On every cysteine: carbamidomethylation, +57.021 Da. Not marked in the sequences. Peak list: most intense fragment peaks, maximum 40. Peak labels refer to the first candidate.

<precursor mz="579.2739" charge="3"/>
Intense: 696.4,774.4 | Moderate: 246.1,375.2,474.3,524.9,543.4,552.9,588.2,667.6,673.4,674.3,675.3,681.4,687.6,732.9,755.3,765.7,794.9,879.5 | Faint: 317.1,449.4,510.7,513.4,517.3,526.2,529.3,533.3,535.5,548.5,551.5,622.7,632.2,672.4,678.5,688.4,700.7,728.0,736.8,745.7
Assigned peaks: y3 375.2, y4 474.3, y5 588.2, y6 675.3, y12++ 696.4, b12++ 632.2, b13++ 681.4, b12-H2O++ 622.7, b13-H2O++ 672.4, y2 or b3 246.1, b14-H2O++ or y13-H2O++ 736.8, y13++ or b14++ 745.7, y14++ or b8 774.4
Best match: GMGVGEKDWTSNVEAR
Estimated confidence: 99%
Calculated mass: 1734.7995 Da | Mass error: +0.2 ppm | Explained intensity: 52% | Backbone bonds with an ion: 5 of 15 | Taxon: Rattus norvegicus

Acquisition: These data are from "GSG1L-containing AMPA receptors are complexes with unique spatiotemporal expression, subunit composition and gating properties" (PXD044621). Sample from Rattus norvegicus. The study characterises AMPA receptor complexes containing the auxiliary subunit GSG1L in rat brain. GSG1L-containing complexes were affinity purified from solubilized brain membranes of wild-type rats with three anti-GSG1L antibodies, with GSG1L knockout brain as negative control, and co-purified proteins were quantified by LC-MS/MS. The sample: material: brain membranes; extract: affinity purified protein complexes, in-gel tryptic digest. Proteolysis: trypsin. The instrument was LTQ Orbitrap Elite. The fragment scans are low resolution (about ±0.5 m/z).